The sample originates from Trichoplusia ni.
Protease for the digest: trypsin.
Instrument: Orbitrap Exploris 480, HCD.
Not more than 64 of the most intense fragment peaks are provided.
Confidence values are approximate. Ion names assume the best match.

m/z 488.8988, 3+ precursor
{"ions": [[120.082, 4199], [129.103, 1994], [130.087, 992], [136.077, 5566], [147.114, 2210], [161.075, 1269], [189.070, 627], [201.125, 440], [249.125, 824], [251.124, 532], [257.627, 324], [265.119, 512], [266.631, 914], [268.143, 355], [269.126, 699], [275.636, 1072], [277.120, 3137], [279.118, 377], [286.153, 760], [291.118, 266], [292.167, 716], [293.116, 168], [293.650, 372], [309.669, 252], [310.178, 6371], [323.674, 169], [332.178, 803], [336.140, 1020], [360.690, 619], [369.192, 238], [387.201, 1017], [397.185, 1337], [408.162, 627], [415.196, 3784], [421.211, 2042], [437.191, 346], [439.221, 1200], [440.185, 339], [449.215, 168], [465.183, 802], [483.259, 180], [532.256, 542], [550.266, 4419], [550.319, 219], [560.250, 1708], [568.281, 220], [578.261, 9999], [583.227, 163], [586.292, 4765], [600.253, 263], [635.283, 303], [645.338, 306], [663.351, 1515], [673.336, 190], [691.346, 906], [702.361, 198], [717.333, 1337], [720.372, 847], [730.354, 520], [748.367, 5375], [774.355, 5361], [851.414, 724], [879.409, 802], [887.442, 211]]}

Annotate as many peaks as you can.
147.114,y1 +K
310.178,y2 +Y
439.221,y3 +E
586.292,y4 +F
293.650,y4^2+
717.333,y5 +M
774.355,y6 +G
887.442,y7 +L
286.153,b2 +ER
415.196,b3 +E
578.261,b4 +Y
691.346,b5 +L
748.367,b6 +G
879.409,b7 +M
129.103,y1-H2O
130.087,y1-NH3
292.167,y2-H2O
421.211,y3-H2O
568.281,y4-H2O
268.143,b2-H2O
269.126,b2-NH3
397.185,b3-H2O
560.250,b4-H2O
673.336,b5-H2O
730.354,b6-H2O
387.201,a3
550.266,a4
663.351,a5
720.372,a6
851.414,a7
161.075,internal GM-CO
189.070,internal GM
249.125,internal FE-CO
251.124,internal MF-CO
265.119,internal EY-CO
277.120,internal FE
279.118,internal MF
293.116,internal EY
336.140,internal GMF
408.162,internal MFE
440.185,internal FEY
449.215,internal REY
465.183,internal GMFE
120.082,imm F
136.077,imm Y

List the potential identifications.
1. EREYLGMFEYK [99%]